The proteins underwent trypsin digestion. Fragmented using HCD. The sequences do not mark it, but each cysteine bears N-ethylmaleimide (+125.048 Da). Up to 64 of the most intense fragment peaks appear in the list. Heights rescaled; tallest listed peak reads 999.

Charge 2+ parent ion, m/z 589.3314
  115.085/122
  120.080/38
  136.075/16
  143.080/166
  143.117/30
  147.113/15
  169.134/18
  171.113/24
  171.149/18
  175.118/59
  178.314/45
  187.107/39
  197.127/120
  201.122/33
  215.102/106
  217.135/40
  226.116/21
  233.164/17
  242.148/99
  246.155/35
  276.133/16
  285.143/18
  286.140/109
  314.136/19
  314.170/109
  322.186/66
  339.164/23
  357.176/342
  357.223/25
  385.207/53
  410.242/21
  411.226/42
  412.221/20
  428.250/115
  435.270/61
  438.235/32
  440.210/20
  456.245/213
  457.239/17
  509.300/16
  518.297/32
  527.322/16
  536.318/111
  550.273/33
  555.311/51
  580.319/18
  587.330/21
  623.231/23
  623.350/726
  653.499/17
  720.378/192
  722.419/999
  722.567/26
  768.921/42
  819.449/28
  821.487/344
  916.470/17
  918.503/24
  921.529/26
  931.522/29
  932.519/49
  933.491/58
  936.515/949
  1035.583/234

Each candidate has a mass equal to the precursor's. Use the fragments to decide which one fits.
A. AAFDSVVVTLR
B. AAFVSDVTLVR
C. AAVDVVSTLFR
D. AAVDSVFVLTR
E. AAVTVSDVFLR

(C)
Counting the matched b and y ions gives 4 for A, 4 for B, 15 for C, 8 for D and 7 for E.

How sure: 0.99
Peak labels: 722.419 -> y_6 | 936.515 -> y_8 | 623.350 -> y_5 | 821.487 -> y_7 | 357.176 -> b_4 | 1035.583 -> y_9 | 456.245 -> b_5 | 143.080 -> b_2 | 115.085 -> a_2 | 428.250 -> a_5 | 536.318 -> y_4 | 286.140 -> internal-AVD | 314.170 -> internal-VDV | 215.102 -> internal-VD | 242.148 -> b_3 | 322.186 -> y_2 | 435.270 -> y_3 | 175.118 -> y_1 | 385.207 -> internal-AVDV | 555.311 -> b_6 | 187.107 -> internal-VS | 120.080 -> imm(F) | 438.235 -> b_5-H2O | 518.297 -> y_9^2 | 143.117 -> internal-AV-CO | 171.113 -> internal-AV | 918.503 -> y_8-H2O | 339.164 -> b_4-H2O